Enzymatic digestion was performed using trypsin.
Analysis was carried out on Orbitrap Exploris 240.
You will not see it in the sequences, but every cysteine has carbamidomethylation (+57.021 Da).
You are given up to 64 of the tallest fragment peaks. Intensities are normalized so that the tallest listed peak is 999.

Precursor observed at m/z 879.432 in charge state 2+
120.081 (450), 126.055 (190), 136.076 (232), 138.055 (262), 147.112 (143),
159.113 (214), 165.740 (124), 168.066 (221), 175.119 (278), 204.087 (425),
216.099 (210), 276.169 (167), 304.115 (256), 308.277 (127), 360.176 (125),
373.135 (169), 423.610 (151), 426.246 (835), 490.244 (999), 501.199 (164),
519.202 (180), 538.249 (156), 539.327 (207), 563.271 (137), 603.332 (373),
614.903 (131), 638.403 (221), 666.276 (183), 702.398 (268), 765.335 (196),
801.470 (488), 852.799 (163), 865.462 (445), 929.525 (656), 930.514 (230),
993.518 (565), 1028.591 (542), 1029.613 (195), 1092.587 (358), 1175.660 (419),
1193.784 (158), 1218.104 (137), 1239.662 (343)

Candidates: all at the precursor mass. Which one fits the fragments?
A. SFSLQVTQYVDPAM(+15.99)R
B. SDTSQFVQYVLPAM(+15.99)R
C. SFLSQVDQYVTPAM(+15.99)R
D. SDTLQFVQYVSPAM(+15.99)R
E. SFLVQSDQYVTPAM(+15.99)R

It's B: SDTSQFVQYVLPAM(+15.99)R. Matches among the b and y ions: 2 for A, 12 for B, 2 for C, 3 for D and 2 for E.

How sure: 99%
Interpreted peaks: y1 (175.119) | y4 (490.244) | y5 (603.332) | y6 (702.398) | y7 (865.462) | y8 (993.518) | y9 (1092.587) | y10 (1239.662) | b3 (304.115) | b5 (519.202) | b6 (666.276) | b7 (765.335) | y4-64 (426.246) | y5-64 (539.327) | y6-64 (638.403) | y8-64 (929.525) | y9-64 (1028.591) | y10-64 (1175.660) | b4-18 (373.135) | b5-18 (501.199) | internal-SQ (216.099) | Imm-F (120.081) | Imm-Y (136.076)